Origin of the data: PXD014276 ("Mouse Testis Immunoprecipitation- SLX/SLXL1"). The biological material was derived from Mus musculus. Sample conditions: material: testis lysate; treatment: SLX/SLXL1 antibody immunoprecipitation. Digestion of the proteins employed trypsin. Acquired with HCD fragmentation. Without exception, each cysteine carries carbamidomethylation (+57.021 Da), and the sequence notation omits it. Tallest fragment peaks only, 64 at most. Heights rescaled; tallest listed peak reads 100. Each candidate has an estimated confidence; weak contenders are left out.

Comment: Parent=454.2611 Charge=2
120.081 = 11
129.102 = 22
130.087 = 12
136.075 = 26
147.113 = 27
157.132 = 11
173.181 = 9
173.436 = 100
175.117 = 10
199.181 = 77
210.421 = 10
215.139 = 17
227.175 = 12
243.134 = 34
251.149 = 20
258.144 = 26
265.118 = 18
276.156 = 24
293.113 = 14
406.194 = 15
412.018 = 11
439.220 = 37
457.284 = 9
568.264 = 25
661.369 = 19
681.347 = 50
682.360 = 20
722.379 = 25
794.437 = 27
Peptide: LLLEYEK (0.99)
Modifications: none; Monoisotopic mass: 906.5062 Da; Intensity explained: 63%; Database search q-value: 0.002; Protein: Cilia- and flagella-associated protein 57 (Cfap57, Q9D180); Protein's organism: Mus musculus; Order taken from the database: none
Assignments:
129.102 → y1-H2O
130.087 → y1-NH3
136.075 → Imm-Y
147.113 → y1
199.181 → a2
215.139 → int(LE-CO)
227.175 → b2
243.134 → int(LE)
258.144 → y2-H2O
265.118 → int(EY-CO)
276.156 → y2
293.113 → int(EY)
439.220 → y3
568.264 → y4
681.347 → y5
794.437 → y6